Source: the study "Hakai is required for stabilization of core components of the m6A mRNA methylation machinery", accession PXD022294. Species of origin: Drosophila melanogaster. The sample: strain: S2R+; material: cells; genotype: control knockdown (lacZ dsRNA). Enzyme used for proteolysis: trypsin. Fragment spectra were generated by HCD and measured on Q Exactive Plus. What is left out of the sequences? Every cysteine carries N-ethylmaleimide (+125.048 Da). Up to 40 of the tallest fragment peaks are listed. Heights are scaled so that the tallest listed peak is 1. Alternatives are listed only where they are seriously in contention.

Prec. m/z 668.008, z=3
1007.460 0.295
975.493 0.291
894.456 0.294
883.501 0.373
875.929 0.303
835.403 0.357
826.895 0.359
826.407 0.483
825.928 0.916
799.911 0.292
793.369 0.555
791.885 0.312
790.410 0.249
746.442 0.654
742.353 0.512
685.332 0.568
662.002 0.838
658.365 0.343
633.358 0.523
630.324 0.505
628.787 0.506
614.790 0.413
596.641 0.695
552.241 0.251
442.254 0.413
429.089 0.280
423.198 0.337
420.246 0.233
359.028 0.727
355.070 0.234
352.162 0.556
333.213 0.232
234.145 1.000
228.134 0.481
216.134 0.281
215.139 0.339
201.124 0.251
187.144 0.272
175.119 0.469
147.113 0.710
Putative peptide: [+42.0106]-ATHAEKEFYHLNVSVSK
P(correct): 99%
Modifications: acetylation on the N-terminus | Monoisotopic mass: 2000.9956 Da | Backbone bonds with an ion: 13 of 16 | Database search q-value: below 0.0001 | Order not fixed by the main ion series: K6-Y9
What each peak is: y1+ 147.113, y2-H2O+ 216.134, internal-LN 228.134, y2+ 234.145, y3+ 333.213, b3+ 352.162, y4+ 420.246, b4+ 423.198, y8++ 442.254, b5+ 552.241, y15+++ 596.641, b10++ 628.787, y16+++ 630.324, y6+ 633.358, prec-H2O+++ 662.002, b11++ 685.332, b12++ 742.353, y7+ 746.442, y13++ 790.410, b13++ 791.885, y14++ 825.928, b14-NH3++ 826.895, b14++ 835.403, b15-H2O++ 875.929, y8+ 883.501, y15++ 894.456